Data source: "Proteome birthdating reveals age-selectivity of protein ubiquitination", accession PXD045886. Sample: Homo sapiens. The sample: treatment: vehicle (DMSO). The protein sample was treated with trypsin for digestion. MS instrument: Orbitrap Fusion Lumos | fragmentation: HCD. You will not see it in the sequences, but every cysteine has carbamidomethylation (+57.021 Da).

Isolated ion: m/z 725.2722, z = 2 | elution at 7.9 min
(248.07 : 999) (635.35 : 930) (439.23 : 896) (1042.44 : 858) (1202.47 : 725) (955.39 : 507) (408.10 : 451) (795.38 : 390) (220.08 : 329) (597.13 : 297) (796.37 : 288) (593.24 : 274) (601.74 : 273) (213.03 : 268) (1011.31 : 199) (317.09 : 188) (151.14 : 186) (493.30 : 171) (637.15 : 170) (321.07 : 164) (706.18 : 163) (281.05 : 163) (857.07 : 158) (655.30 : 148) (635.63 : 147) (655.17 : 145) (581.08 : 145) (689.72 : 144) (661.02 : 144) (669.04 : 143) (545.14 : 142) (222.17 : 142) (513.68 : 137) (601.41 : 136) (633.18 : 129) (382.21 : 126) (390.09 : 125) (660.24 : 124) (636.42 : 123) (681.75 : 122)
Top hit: SCCSCCPVGCAK[+4.0251]
P(correct): 99%
Theoretical neutral mass: 1448.5277 Da; Mass error: +1.5 ppm; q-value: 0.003; Measured neutral mass: 1448.530 Da; Order not shown by the fragments: S4-C5, P7-V8
Fragment annotation:
(248.07 : 999)(b2) (635.35 : 930)(y6) (439.23 : 896)(y4) (1042.44 : 858)(y9) (1202.47 : 725)(y10) (955.39 : 507)(n/a) (408.10 : 451)(b3) (795.38 : 390)(y7) (220.08 : 329)(a2) (597.13 : 297)(n/a) (796.37 : 288)(n/a) (593.24 : 274)(n/a) (601.74 : 273)(y10++) (213.03 : 268)(n/a) (1011.31 : 199)(b8) (317.09 : 188)(n/a) (151.14 : 186)(y1) (493.30 : 171)(n/a) (637.15 : 170)(b5-H2O) (321.07 : 164)(internal-CC) (706.18 : 163)(n/a) (281.05 : 163)(n/a) (857.07 : 158)(n/a) (655.30 : 148)(n/a) (635.63 : 147)(n/a) (655.17 : 145)(b5) (581.08 : 145)(n/a) (689.72 : 144)(n/a) (661.02 : 144)(n/a) (669.04 : 143)(n/a) (545.14 : 142)(n/a) (222.17 : 142)(y2) (513.68 : 137)(n/a) (601.41 : 136)(n/a) (633.18 : 129)(n/a) (382.21 : 126)(y3) (390.09 : 125)(b3-H2O) (660.24 : 124)(n/a) (636.42 : 123)(n/a) (681.75 : 122)(y11++)